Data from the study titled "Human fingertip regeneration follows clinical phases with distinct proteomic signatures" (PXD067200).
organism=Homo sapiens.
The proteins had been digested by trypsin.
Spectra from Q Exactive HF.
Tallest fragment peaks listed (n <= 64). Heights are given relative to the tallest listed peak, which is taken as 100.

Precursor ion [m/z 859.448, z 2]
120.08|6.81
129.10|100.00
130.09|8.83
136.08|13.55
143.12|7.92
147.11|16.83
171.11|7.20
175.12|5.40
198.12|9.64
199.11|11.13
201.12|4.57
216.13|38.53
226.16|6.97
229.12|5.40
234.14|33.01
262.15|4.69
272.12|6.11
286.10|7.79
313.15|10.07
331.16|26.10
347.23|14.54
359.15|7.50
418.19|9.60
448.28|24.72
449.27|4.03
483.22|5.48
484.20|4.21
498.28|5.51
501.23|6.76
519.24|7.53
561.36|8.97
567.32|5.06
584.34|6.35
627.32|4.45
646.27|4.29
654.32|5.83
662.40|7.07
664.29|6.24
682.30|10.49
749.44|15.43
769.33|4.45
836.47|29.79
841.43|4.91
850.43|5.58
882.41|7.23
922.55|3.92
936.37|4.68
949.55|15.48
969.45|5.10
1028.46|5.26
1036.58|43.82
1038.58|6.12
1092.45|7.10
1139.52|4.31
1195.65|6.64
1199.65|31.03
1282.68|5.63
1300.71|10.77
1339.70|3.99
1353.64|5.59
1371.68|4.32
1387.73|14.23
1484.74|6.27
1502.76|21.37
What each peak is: y1-H2O = 129.10, y1-NH3 = 130.09, Y immonium = 136.08, y1 = 147.11, b2-H2O = 198.12, b2-NH3 = 199.11, internal-SL = 201.12, b2 = 216.13, y2 = 234.14, b3-H2O = 313.15, b3 = 331.16, y3 = 347.23, b4 = 418.19, y4 = 448.28, b5-H2O = 501.23, b5 = 519.24, y5 = 561.36, y6 = 662.40, b6-H2O = 664.29, b6 = 682.30, y7 = 749.44, b7 = 769.33, y8 = 836.47, p-H2O 2+ = 850.43, b8 = 882.41, y9 = 949.55, b9 = 969.45, y10 = 1036.58, b11-H2O = 1139.52, y11 = 1199.65, y12-H2O = 1282.68, y12 = 1300.71, b13-H2O = 1353.64, b13 = 1371.68, y13 = 1387.73, b14 = 1484.74, y14 = 1502.76
Match: SKDSTYSLSSTLTLSK (0.99)
Modifications: none
Molecular formula: C73H124N18O29
Intensity explained: 80%
Cleavages seen: 14 of 15
Stretches of unproven order: S1-K2